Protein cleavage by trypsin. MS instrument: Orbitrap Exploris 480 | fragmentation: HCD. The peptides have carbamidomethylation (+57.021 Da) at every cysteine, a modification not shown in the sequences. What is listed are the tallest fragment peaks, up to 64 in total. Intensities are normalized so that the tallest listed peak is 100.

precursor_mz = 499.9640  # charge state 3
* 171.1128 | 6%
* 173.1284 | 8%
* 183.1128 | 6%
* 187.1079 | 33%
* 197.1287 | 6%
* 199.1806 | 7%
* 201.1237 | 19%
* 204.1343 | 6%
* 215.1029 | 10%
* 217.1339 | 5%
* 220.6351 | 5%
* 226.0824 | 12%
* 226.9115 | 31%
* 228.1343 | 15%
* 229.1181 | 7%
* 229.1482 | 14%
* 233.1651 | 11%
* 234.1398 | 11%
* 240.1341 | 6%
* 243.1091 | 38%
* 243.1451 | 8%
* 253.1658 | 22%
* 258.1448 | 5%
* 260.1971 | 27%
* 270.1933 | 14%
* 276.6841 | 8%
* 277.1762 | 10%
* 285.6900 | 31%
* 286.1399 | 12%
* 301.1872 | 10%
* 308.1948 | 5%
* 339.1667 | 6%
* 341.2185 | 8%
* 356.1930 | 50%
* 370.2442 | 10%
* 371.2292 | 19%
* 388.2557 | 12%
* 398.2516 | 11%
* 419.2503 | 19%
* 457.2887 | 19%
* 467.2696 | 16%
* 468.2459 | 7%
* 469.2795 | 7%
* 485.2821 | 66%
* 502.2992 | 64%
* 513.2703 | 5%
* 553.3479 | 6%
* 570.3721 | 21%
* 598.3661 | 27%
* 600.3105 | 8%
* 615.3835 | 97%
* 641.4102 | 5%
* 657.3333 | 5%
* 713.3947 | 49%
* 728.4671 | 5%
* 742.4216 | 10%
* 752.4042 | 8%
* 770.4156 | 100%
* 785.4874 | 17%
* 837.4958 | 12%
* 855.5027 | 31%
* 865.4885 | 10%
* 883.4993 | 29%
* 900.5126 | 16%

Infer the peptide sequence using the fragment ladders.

Precursor m/z 499.9640 at 3+ works out to 1496.870 Da neutral mass.

Reading from the C-terminal end, the y series starts at water plus a proton (19.018):
y2 260.1971: +241.1793 = maybe K + L/I; order not shown
y3 388.2557: +128.0586 = Q
y4 502.2992: +114.0435 = N
y5 615.3835: +113.0843 = L/I
y6 728.4671: +113.0836 = L/I
y7 785.4874: +57.0203 = G
y8 900.5126: +115.0252 = D
How far from the last y ion to MH+? 597.36 = a stretch of undetermined residues

b series from the N-terminal end, starting value H+ (1.007):
b2 270.1933: +269.1860 = maybe L/I + R; order not shown
b3 398.2516: +128.0583 = Q
b4 485.2821: +87.0305 = S
b5 598.3661: +113.0840 = L/I
b6 713.3947: +115.0286 = D
b7 770.4156: +57.0209 = G
b8 883.4993: +113.0837 = L/I

These singly charged ions give only part of the sequence: {269.1860}QSLDGLLNQ{241.1793}. L is written for L/I.

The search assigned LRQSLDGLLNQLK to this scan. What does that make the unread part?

269.1860: LR, 269.185 by calculation
241.1793: LK, 241.179 by calculation
Total: 1496.867 Da calculated, 1496.870 Da from the precursor.

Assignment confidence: 99%
Fragment assignments:
ion	m/z
int. GL	171.1128
int. SL-CO	173.1284
int. SL-H2O	183.1128
int. SL	201.1237
int. LN	228.1343
int. LD	229.1181
b4-H2O++	234.1398
int. NQ	243.1091
b4++	243.1451
b2-NH3+	253.1658
y2+	260.1971
b2+	270.1933
int. LDG	286.1399
y5++	308.1948
int. LLN	341.2185
int. LNQ	356.1930
y3-H2O+	370.2442
y3-NH3+	371.2292
y3+	388.2557
b3+	398.2516
a4+	457.2887
b4-H2O+	467.2696
int. LLNQ	469.2795
b4+	485.2821
y4+	502.2992
a5+	570.3721
b5+	598.3661
y5+	615.3835
b6+	713.3947
y6+	728.4671
a7+	742.4216
b7-H2O+	752.4042
b7+	770.4156
y7+	785.4874
a8+	855.5027
b8-H2O+	865.4885
b8+	883.4993
y8+	900.5126